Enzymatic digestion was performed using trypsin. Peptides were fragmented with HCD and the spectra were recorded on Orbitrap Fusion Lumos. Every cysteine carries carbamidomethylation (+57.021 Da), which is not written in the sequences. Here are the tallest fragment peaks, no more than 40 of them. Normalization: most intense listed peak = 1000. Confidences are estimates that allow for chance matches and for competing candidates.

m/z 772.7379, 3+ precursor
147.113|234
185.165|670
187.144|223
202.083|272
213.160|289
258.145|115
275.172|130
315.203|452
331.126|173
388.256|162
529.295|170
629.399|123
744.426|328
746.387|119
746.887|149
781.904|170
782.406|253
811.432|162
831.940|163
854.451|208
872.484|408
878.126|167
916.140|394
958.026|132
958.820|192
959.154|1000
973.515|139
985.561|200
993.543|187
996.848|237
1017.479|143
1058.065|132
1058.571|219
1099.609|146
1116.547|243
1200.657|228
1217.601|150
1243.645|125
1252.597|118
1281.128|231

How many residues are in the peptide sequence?
Peptide length = 20 residues.

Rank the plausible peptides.
  SNEAMLRQSVTNLQDQLLQK: near certain

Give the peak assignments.
- 147.113: y1+
- 202.083: b2+
- 258.145: y2-NH3+
- 275.172: y2+
- 315.203: y5++
- 331.126: b3+
- 388.256: y3+
- 529.295: int MLRQ
- 629.399: y5+
- 744.426: y6+
- 872.484: y7+
- 958.026: y16++
- 985.561: y8+
- 993.543: y17++
- 1017.479: b9+
- 1058.065: y18++
- 1058.571: y18++ iso1
- 1099.609: y9+
- 1116.547: b10+
- 1200.657: y10+
- 1217.601: b11+